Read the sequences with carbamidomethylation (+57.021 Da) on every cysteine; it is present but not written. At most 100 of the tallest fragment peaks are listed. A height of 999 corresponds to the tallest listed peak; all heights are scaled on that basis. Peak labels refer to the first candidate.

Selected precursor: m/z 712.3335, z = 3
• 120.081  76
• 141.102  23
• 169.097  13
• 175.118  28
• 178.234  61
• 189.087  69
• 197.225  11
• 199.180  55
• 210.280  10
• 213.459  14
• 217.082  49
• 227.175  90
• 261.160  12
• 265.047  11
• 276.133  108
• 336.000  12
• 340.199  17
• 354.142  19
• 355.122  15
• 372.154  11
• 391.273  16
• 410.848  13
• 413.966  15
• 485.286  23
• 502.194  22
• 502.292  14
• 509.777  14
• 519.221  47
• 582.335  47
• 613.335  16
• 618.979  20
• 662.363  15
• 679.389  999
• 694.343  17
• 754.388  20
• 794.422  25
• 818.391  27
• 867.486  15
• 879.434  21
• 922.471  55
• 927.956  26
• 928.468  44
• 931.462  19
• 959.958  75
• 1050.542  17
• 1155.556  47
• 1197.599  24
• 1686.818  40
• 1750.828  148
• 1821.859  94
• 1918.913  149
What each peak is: 120.081 imm. F, 175.118 y1, 189.087 a2, 217.082 b2, 694.343 y11-18^2, 754.388 y6-64, 818.391 y6, 927.956 y16-64^2, 931.462 y7, 959.958 y16^2, 1155.556 y9, 1686.818 y14-64, 1750.828 y14, 1821.859 y15, 1918.913 y16
Peptide matches:
#1 SEPASEELHSHLFM[Oxidation]SYVR (high)
Calculated mass: 2133.9790 Da
Precursor mass error: -0.1 ppm
Share of listed intensity explained: 31%
Bonds covered: 7 of 17
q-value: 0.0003
Taxon: Trichoplusia ni

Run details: Species listed for the study: Spodoptera frugiperda and Trichoplusia ni. Proteins were subjected to digestion with trypsin. Peaks come from MaxQuant's processed lists, in which most multiply charged fragments are given as 1+.